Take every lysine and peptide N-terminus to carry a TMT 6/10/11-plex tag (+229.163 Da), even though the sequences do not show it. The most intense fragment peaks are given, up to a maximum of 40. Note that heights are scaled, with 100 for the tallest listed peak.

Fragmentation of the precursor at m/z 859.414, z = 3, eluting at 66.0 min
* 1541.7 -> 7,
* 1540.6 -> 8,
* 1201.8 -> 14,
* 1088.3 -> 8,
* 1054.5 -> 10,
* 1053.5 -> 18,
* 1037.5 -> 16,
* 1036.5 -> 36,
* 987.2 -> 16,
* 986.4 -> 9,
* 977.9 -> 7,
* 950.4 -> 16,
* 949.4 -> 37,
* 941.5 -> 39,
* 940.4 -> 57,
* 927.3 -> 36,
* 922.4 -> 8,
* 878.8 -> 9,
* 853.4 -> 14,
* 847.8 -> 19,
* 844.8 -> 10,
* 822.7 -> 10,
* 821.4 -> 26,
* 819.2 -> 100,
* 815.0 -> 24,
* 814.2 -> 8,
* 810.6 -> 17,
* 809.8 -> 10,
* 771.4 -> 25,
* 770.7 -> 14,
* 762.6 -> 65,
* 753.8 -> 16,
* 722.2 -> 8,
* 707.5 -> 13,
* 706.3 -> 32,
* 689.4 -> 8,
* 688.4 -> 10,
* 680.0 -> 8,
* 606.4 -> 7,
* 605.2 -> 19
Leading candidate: SSSGSSVQSPQDFLSFTDSDLR, probability 90%
Mods: only the fixed ones
Chemical formula: C106[13C]4H171N28[15N]O42
Bond coverage: 9 of 21
Source protein: Protein AF-10 (MLLT10, P55197)
Location: 362-383
Protein's organism: Homo sapiens
Matched peaks: y(5) at 605.2, b(12)-18^2 at 680.0, y(6) at 706.3, y(6) isotope at 707.5, b(6) or y(12)^2 at 722.2, b(13)-18^2 or b(13)-17^2 at 753.8, b(13)^2 at 762.6, y(13)^2 at 770.7, b(14)-18^2 at 809.8, y(14)^2 at 814.2, b(14)^2 at 819.2, b(7) at 821.4, y(7) at 853.4, y(15)^2 at 878.8, y(8)-18 at 922.4, y(8) at 940.4, y(8) isotope at 941.5, b(8) at 949.4, b(8) isotope at 950.4, b(17)^2 at 986.4, b(9) at 1036.5, b(9) isotope at 1037.5, y(9) at 1053.5, y(9) isotope at 1054.5, b(21)^2 at 1201.8, y(13) at 1540.6, y(13) isotope at 1541.7

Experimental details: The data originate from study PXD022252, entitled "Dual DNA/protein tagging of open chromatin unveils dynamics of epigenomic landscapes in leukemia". In terms of species, the sample is from Homo sapiens. Conditions of this sample: material: nuclear lysate; extract: streptavidin enrichment of biotin-tagged chromatin proteins. The sample was digested using trypsin. Fragmentation by CID; spectra measured on LTQ Orbitrap. Fragment tolerance: 0.5 m/z.